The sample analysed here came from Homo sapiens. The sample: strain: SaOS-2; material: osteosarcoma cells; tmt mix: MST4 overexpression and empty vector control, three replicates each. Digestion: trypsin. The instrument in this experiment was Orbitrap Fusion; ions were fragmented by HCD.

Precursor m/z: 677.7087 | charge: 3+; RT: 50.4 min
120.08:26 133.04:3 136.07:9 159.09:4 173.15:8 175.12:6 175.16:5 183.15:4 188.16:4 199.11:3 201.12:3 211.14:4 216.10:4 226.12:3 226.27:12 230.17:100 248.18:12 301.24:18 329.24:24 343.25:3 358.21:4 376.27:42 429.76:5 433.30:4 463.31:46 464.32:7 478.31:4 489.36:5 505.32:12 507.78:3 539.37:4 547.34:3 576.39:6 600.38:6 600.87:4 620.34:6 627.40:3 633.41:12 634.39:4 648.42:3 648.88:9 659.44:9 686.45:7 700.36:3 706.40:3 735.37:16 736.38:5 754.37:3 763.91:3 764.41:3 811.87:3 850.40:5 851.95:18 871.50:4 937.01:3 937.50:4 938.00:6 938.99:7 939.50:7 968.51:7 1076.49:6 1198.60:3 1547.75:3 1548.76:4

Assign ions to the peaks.
376.27 → y1 +K[TMT6plex]
505.32 → y2 +E
620.34 → y3 +D
735.37 → y4 +D
850.40 → y5 +D
1076.49 → y7 +PE
851.95 → y12^2
329.24 → b1 +[TMT6plex]-V
539.37 → b3 +PL
686.45 → b4 +F
478.31 → b6^2 +IR
648.88 → b9^2 +PED
706.40 → b10^2 +D
763.91 → b11^2 +D
301.24 → a1
120.08 → Imm-F
230.17 → whole tag
764.41 → b11^2+i

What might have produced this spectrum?
* [TMT6plex]-VPLFIRPEDDDEK[TMT6plex] (prob. 99%)